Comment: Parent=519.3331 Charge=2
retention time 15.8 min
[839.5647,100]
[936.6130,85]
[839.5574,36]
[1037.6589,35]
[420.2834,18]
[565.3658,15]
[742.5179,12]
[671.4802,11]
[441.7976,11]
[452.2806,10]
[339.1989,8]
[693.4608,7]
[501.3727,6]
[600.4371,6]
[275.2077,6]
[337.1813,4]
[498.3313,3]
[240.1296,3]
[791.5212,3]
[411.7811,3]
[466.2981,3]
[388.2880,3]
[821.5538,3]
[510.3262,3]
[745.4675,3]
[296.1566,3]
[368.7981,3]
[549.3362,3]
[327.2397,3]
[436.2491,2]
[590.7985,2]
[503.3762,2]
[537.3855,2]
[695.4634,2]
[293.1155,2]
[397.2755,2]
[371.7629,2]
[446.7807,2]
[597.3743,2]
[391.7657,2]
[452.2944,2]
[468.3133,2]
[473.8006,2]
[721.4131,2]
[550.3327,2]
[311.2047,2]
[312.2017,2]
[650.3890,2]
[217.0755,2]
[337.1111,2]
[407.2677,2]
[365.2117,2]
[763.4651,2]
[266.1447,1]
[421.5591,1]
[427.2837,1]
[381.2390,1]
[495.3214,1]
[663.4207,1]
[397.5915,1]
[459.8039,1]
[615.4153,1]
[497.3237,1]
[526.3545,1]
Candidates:
1. TPPAAVLLKK: 70%
2. TPPAAVLIKK: 30%
Assignments for the first candidate: y2 at 275.2077 | y3 at 388.2880 | y4 at 501.3727 | y5 at 600.4371 | y6 at 671.4802 | y7 at 742.5179 | y7^2 at 371.7629 | y8 at 839.5647 | y8^2 at 420.2834 | y9 at 936.6130 | b3 at 296.1566 | b7 at 650.3890 | b8 at 763.4651 | y8-NH3^2 at 411.7811 | b8-H2O at 745.4675 | precursor-H2O^2 at 510.3262 | precursor at 1037.6589 | PAAV internal at 339.1989 | AVLL internal at 397.2755 | PPAAV internal at 436.2491 | PAAVL internal at 452.2806 | PPAAVL internal at 549.3362 | PAAVLL internal at 565.3658

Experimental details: Peptides were generated by digestion with trypsin.